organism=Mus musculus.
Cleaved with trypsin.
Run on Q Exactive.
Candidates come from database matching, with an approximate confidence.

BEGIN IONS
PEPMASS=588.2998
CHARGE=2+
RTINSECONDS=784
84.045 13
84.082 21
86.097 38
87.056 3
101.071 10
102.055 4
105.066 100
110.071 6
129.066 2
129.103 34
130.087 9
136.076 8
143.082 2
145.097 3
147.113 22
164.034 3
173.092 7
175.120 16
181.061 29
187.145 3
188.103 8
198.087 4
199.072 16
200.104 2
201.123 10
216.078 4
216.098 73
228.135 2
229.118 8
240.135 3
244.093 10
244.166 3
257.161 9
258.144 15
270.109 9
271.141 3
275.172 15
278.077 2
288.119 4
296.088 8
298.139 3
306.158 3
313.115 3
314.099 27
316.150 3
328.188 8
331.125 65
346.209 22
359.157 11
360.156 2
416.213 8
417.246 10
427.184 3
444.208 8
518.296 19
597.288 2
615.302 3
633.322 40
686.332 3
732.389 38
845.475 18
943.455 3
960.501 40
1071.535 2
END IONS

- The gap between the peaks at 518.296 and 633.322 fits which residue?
  Observed 115.026, residue mass 115.027, matched to aspartate (D).

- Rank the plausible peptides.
  SQDLVDTAAQK
Assignment confidence: 0.99
Could also be: n/a

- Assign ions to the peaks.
  147.113 → y1 +K
275.172 → y2 +Q
346.209 → y3 +A
417.246 → y4 +A
518.296 → y5 +T
633.322 → y6 +D
732.389 → y7 +V
845.475 → y8 +L
960.501 → y9 +D
216.098 → b2 +SQ
331.125 → b3 +D
444.208 → b4 +L
129.103 → y1-H2O
130.087 → y1-NH3
257.161 → y2-H2O
258.144 → y2-NH3
1071.535 → y10-NH3
198.087 → b2-H2O
199.072 → b2-NH3
313.115 → b3-H2O
314.099 → b3-NH3
427.184 → b4-NH3
188.103 → a2
416.213 → a4
143.082 → AA internal
145.097 → TA-CO internal
173.092 → TA internal
200.104 → AQ internal
201.123 → DL-CO internal
229.118 → DL internal
244.093 → QD internal
270.109 → DTA-H2O internal
271.141 → AAQ internal
288.119 → DTA internal
298.139 → VDT-H2O internal
316.150 → VDT internal
328.188 → DLV internal
359.157 → DTAA internal
84.045 → imm(Q-NH3)
84.082 → imm(K-NH3)
86.097 → imm(L/I)
101.071 → imm(Q)

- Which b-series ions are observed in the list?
  b2, b3 and b4.

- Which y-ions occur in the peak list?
  y1, y2, y3, y4, y5, y6, y7, y8 and y9.